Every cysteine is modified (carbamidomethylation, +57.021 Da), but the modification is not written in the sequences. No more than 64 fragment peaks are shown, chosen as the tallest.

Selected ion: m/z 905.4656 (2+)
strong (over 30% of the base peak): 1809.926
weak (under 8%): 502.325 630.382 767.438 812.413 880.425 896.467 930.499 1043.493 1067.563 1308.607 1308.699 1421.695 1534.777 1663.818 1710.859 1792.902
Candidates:
- VSWELQHYHQLLEK	very high
Mods: none; Elemental formula: C84H124N22O23; Calculated monoisotopic mass: 1808.9210 Da; Cleavages seen: 11 of 13; From protein: Methionine--tRNA ligase, cytoplasmic (Mars1, Q68FL6); Species: Mus musculus; Neutral mass: 1808.917 Da
Explained peaks:
| m/z | ion |
|---|---|
| 502.325 | y4 |
| 630.382 | y5 |
| 767.438 | y6 |
| 812.413 | y12++ |
| 880.425 | b7 |
| 896.467 | prec-H2O++ |
| 930.499 | y7 |
| 1043.493 | b8 |
| 1067.563 | y8 |
| 1308.607 | b10 |
| 1308.699 | y10 |
| 1421.695 | b11 |
| 1534.777 | b12 |
| 1663.818 | b13 |
| 1710.859 | y13 |
| 1809.926 | prec |

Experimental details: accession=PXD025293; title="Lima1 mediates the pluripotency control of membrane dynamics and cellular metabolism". The sample analysed here came from Mus musculus. The sample: treatment: proximity-dependent biotinylation of Lima1 interactors; extract: anti-biotin antibody enrichment of biotinylated peptides. Protease used: trypsin. Instrument for these spectra: timsTOF Pro. Fragments with a clear isotope pattern were recalculated as singly charged ions.